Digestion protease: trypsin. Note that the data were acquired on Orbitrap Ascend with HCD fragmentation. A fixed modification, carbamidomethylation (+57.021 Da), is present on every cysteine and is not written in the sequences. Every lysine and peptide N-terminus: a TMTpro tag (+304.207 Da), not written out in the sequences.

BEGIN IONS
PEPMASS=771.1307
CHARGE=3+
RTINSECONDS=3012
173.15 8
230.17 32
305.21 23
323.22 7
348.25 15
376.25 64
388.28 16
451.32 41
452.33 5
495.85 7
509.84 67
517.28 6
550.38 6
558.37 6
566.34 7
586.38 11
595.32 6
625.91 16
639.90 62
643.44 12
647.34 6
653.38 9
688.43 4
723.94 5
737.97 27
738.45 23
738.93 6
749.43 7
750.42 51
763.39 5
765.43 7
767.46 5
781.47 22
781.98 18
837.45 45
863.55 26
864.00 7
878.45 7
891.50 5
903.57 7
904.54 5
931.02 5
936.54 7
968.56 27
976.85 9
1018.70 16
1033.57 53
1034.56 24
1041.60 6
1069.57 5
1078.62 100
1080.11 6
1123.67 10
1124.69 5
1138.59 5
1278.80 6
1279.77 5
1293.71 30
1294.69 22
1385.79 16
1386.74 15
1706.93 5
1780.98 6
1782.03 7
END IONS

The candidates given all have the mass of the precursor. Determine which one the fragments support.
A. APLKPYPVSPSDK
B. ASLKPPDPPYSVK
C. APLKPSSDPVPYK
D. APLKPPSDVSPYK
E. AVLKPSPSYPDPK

A fits best. The b and y ion matches total 21 for A, 5 for B, 10 for C, 10 for D and 4 for E.

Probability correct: 0.99
Labelled peaks: 305.21: cleaved tag | 348.25: a(1) | 376.25: b(1) | 451.32: y(1) | 509.84: b(4)²⁺ | 517.28: y(7)²⁺ | 558.37: b(5)²⁺ | 566.34: y(2) | 586.38: b(3) | 639.90: b(6)²⁺ | 643.44: int. PLK | 647.34: y(9)²⁺ | 653.38: y(3) | 688.43: b(7)²⁺ | 737.97: b(8)²⁺ | 750.42: y(4) | 781.47: b(9)²⁺ | 837.45: y(5) | 931.02: b(12)²⁺ | 936.54: y(6) | 968.56: y(12)²⁺ | 1018.70: b(4) | 1033.57: y(7) | 1278.80: b(6) | 1293.71: y(9)